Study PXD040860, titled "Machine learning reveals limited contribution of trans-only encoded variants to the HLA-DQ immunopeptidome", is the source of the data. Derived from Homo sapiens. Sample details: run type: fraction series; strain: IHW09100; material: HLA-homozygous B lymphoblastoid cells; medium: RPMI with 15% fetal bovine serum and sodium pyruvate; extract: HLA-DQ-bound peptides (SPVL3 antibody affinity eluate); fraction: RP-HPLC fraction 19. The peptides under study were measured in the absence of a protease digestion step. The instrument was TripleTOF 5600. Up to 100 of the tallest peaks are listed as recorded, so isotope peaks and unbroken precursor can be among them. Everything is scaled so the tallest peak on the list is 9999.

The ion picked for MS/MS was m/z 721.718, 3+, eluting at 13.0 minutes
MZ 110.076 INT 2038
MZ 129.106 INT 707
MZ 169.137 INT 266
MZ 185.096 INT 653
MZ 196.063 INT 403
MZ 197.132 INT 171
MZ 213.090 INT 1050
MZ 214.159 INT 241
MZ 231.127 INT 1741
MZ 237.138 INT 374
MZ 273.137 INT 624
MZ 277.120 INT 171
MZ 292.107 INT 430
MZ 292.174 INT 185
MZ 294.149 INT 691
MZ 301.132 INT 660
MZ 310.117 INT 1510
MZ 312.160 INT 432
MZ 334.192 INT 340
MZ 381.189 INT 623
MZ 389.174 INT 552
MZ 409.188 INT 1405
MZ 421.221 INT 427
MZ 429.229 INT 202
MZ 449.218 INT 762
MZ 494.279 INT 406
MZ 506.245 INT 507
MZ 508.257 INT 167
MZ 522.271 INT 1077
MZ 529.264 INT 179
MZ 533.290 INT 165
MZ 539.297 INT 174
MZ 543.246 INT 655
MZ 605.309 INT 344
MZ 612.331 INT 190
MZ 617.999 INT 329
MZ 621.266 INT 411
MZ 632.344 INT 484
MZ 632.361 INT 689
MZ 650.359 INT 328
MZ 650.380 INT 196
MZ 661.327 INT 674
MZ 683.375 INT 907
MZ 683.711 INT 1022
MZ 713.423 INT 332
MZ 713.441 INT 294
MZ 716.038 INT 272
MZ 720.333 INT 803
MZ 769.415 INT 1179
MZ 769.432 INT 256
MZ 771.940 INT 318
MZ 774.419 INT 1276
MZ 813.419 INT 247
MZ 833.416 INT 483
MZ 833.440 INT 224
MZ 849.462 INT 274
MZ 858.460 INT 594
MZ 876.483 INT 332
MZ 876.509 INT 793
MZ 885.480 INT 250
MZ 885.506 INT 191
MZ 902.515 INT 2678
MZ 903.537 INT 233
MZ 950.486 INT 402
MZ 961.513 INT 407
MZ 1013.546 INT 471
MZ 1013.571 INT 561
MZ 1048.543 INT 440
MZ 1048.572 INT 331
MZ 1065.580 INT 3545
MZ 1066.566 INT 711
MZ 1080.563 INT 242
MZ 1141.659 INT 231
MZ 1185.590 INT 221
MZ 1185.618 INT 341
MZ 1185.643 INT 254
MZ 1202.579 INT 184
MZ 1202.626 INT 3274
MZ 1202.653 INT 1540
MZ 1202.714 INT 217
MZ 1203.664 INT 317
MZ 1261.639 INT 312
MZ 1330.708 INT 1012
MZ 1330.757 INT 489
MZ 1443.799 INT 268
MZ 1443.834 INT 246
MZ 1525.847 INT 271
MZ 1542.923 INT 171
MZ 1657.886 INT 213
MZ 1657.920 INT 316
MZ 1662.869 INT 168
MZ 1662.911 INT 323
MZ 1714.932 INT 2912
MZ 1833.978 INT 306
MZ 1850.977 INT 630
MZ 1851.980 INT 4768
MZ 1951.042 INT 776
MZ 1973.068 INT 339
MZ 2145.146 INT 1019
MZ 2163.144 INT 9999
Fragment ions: 661.327 [y6], 774.419 [y7], 902.515 [y8], 1065.580 [y9], 533.290 [y9^2], 1202.626 [y10], 1330.708 [y11], 1443.799 [y12], 1542.923 [y13], 771.940 [y13^2], 1657.886 [y14], 1714.932 [y15], 1851.980 [y16], 617.999 [y16^3], 1951.042 [y17], 683.375 [y18^3], 213.090 [b2], 312.160 [b3], 449.218 [b4], 506.245 [b5], 621.266 [b6], 833.416 [b8], 961.513 [b9], 1261.639 [b11], 885.480 [y8-17], 1048.543 [y9-17], 1185.590 [y10-17], 713.423 [y12-18^2], 1525.847 [y13-17], 849.462 [y15-17^2], 1833.978 [y16-18], 294.149 [b3-18], 1080.563 [b10-18], 185.096 [a2], 421.221 [a4], 716.038 [precursor-17^3], 2163.144 [precursor], 169.137 [internal-PV-28], 197.132 [internal-PV], 237.138 [internal-VH], 273.137 [internal-HY-28], 301.132 [internal-HY], 310.117 [internal-HGD], 334.192 [internal-PVH], 409.188 [internal-VHGD], 429.229 [internal-KHY], 605.309 [internal-PVHGDV], 683.711 [y18^3+i], 1066.566 [y9+i]
Top hit: DPVHGDVIKHYKIRSLDNG (secure)
Chemical formula: C95H151N29O29 | Monoisotopic mass: 2162.1232 Da | From protein: Tyrosine-protein kinase Lyn (LYN, P07948) | Position in protein: 173-191 | Taxon: Homo sapiens | Precursor neutral mass: 2162.132 Da